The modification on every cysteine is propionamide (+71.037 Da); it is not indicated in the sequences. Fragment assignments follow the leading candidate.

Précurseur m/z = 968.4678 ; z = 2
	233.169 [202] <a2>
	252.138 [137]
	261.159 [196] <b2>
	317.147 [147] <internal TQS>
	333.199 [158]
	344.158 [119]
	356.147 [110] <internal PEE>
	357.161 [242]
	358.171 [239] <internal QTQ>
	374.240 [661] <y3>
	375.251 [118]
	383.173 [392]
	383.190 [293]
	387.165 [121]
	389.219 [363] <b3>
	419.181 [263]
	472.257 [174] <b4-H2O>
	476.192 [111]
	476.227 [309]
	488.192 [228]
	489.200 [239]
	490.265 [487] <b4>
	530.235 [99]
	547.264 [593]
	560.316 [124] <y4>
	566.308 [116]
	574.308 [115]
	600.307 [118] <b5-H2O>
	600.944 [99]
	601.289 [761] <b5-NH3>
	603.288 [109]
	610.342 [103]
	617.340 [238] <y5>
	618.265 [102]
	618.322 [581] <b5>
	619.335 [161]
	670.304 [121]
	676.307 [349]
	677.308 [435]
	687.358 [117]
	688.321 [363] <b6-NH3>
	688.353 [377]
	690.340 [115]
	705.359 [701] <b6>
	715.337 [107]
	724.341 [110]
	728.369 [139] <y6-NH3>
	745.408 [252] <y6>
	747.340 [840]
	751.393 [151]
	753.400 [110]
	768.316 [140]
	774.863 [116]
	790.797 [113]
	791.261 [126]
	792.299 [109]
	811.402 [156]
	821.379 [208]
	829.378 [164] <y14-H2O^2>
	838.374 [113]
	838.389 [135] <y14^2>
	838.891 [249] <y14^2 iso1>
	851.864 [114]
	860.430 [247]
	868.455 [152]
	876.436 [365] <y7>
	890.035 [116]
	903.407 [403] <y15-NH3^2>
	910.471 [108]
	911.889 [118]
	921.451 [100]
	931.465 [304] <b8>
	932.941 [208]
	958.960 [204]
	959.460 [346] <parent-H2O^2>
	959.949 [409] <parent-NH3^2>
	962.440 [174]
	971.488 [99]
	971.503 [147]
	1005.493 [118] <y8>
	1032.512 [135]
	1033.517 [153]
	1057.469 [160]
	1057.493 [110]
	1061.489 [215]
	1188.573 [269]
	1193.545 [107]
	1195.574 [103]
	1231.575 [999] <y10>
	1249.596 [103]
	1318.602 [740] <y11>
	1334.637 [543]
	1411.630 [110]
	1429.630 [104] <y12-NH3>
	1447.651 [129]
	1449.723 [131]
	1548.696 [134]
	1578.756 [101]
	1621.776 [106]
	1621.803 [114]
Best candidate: LFQTQSPEEMQGWINK
Est. probability: 99%
PTMs: none; Intensity explained: 45%; Cleavages seen: 11 of 15; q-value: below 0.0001; Organism: Homo sapiens; Neutral mass: 1934.921 Da

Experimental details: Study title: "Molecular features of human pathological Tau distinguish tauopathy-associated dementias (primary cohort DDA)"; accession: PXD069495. The specimen is from Homo sapiens. Conditions of this sample: material: cerebral cortex; clinical group: chronic traumatic encephalopathy; extract: sarkosyl-insoluble fraction. Peptides were produced with trypsin as the protease. Acquired on timsTOF Pro.